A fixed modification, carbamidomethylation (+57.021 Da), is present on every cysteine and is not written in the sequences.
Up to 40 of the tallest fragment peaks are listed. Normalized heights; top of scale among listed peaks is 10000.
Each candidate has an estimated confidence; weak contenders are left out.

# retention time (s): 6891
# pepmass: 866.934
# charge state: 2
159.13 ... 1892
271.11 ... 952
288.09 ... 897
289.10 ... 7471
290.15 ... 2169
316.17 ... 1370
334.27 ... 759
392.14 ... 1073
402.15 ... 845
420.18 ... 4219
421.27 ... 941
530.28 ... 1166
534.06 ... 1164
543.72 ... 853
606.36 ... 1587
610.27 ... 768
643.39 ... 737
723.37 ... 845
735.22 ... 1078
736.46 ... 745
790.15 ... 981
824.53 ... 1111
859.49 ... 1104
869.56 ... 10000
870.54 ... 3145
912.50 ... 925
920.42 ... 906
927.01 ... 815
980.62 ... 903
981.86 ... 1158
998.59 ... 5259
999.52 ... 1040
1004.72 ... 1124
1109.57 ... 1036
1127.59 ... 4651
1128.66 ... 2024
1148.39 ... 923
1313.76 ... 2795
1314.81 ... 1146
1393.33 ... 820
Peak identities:
| m/z | ion |
|---|---|
| 159.13 | imm. W |
| 271.11 | b2-H2O |
| 289.10 | b2 |
| 392.14 | a3 |
| 402.15 | b3-H2O |
| 420.18 | b3 |
| 421.27 | b3+i |
| 530.28 | y5 |
| 606.36 | b4 |
| 643.39 | y6 |
| 735.22 | b5 |
| 869.56 | y8 |
| 870.54 | y8+i |
| 980.62 | y9-H2O |
| 998.59 | y9 |
| 999.52 | y9+i |
| 1109.57 | y10-H2O |
| 1127.59 | y10 |
| 1128.66 | y10+i |
| 1313.76 | y11 |
| 1314.81 | y11+i |
Sequence: [Formyl]-LFMWEEPEIQAALK, probability 90%
Calculated monoisotopic mass: 1731.8542 Da
Matched intensity: 74%
Bonds covered: 7 of 13
Species: Homo sapiens
Residues the ladder does not order: L1-F2, P7-E8, Q10-K14

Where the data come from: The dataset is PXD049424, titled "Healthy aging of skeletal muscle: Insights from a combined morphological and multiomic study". organism=Homo sapiens. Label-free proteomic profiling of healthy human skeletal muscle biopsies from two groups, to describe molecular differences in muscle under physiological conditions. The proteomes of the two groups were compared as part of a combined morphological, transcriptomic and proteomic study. Protein digestion was performed with trypsin. Peptides were fragmented with HCD and the spectra were recorded on Orbitrap Fusion Lumos. Expect fragment mass errors of up to 0.5 m/z.